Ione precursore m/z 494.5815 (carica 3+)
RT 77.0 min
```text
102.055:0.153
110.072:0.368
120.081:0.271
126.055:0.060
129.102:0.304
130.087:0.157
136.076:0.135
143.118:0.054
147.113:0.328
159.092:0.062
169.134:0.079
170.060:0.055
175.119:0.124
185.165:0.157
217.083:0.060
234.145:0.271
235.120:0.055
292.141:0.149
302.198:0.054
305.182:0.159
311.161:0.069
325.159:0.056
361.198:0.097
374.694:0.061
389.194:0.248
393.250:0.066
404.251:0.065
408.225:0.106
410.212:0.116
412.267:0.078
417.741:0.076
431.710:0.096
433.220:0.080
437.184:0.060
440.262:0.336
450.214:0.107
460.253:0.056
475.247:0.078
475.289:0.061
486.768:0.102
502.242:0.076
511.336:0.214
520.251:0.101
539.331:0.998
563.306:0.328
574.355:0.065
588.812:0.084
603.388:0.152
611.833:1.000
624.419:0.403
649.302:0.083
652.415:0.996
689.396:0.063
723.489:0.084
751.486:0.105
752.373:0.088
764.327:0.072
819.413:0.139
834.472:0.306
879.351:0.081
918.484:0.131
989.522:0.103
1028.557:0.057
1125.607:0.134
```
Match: RFESEDDPLFVK, 0.90
Formula: C67H100N16O22; Monoisotopic mass: 1480.7198 Da; Error: +1.9 ppm; Bonds covered: 7 of 11; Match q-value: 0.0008; Residues the ladder does not order: R1-E3, P8-L9, F10-V11
Identified fragments: imm(E) at 102.055 | imm(F) at 120.081 | y1-H2O at 129.102 | y1-NH3 at 130.087 | y1 at 147.113 | y5²⁺ at 302.198 | y3 at 393.250 | b3 at 433.220 | b4-H2O at 502.242 | b4 at 520.251 | y5 at 603.388 | b5 at 649.302 | b6 at 764.327 | b7 at 879.351

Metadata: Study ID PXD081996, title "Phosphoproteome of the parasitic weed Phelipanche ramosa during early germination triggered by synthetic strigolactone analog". Phenol protein extraction with phosphatase inhibitors, SP3 trypsin digestion, TiO2 phosphopeptide enrichment; nanoLC (PepMap Neo C18, 120 min gradient) on Orbitrap Exploris 240, data-dependent HCD, label-free. Proteins were digested with trypsin. How were the spectra acquired? On Orbitrap Exploris 240, using HCD.